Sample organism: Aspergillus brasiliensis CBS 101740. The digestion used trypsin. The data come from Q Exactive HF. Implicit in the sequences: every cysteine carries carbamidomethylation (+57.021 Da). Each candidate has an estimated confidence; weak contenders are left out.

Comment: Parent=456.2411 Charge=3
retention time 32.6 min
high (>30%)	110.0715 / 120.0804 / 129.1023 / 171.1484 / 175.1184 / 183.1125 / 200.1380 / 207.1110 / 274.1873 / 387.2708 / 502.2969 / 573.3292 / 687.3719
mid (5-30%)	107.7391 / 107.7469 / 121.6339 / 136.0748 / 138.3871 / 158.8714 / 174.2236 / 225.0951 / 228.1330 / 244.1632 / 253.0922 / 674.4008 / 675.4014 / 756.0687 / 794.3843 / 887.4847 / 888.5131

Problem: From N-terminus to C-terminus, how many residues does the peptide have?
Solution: It contains 12 residues.

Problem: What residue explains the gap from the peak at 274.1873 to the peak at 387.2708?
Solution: The gap comes to 113.0835. The residue that fits is leucine or isoleucine (L/I), residue mass 113.0841.

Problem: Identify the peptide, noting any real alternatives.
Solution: NLDHSINADIVR, probability 99%

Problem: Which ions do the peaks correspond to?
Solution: y1+ (175.1184); y3+ (387.2708); y4+ (502.2969); y2+ (274.1873); y5+ (573.3292); a2+ (200.1380); y6+ (687.3719); immonium H (110.0715); y8+ (887.4847); internal DH (253.0922); b2+ (228.1330); b7+ (794.3843)

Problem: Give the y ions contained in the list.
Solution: y1, y2, y3, y4, y5, y6 and y8.

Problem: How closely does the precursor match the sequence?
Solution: Since the calculated m/z is 456.2406, the error works out to +1.0 ppm.

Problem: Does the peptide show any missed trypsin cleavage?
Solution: No missed sites.